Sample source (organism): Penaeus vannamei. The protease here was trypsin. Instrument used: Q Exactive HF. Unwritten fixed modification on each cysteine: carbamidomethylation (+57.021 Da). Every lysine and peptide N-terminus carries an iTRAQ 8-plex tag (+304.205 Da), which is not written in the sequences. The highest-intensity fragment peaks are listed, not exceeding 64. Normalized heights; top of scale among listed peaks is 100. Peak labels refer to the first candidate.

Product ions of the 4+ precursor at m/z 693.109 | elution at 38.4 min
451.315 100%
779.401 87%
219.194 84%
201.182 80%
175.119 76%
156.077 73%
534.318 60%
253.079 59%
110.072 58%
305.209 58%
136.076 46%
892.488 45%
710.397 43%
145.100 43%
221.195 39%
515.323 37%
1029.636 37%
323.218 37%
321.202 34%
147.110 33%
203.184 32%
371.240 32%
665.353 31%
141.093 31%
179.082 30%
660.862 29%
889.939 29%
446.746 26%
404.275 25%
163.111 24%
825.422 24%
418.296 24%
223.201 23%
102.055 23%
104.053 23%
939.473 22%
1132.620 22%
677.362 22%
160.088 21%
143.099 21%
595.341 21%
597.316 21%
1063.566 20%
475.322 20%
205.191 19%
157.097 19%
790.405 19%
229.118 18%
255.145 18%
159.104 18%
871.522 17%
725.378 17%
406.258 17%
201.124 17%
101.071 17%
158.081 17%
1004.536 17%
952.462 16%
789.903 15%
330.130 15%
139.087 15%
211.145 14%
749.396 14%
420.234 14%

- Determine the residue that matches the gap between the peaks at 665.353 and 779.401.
  The step is 114.048; asparagine (N) has residue mass 114.043 and matches it.

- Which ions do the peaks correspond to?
  - y1, 175.12
- y3, 371.24
- y6, 1029.64
- y6++, 515.32
- y7++, 595.34
- y8++, 660.86
- y9++, 725.38
- y10++, 789.90
- y11++, 825.42
- y12++, 889.94
- y13++, 939.47
- b1, 406.26
- b2, 534.32
- b3, 665.35
- b4, 779.40
- b5, 892.49
- internal EAE, 330.13
- imm Q, 101.07
- imm E, 102.06
- imm M, 104.05
- y10++ isotope, 790.41

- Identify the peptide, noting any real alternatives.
  TQMNIVEAEEMCPEKPVR
Match confidence: 0.99